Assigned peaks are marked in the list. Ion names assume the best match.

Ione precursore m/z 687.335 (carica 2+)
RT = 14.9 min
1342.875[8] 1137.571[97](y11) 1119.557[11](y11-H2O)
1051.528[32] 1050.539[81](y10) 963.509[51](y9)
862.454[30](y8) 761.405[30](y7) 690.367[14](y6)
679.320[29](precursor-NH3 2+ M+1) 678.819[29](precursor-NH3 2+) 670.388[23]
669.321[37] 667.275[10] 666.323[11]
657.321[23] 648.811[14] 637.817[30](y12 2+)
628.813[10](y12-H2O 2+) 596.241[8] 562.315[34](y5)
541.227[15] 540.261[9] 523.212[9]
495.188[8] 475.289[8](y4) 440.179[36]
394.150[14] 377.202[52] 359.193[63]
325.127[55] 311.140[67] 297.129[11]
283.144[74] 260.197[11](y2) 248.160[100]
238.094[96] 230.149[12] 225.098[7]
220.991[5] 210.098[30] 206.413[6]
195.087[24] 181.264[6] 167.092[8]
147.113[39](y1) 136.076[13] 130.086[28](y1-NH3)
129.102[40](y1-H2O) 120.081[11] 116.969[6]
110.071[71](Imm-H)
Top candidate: [Acetyl]-GHSSTTAQSSQLK
How sure: 0.99
Molecular formula: C55H92N18O23; Monoisotopic mass: 1372.6583 Da; Cleavages seen: 11 of 12; Protein's organism: Homo sapiens

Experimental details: Biological source: Homo sapiens. His10-SUMO-2 conjugates purified in one step under denaturing conditions, digested, and analysed by label-free LC-MS/MS on a Q Exactive. Conditions of this sample: strain: U2OS; treatment: hydroxyurea; time: 2 h; extract: His10-SUMO-2 conjugate purification (denaturing). The enzyme used for digestion was trypsin. The technique used to fragment the peptides was HCD.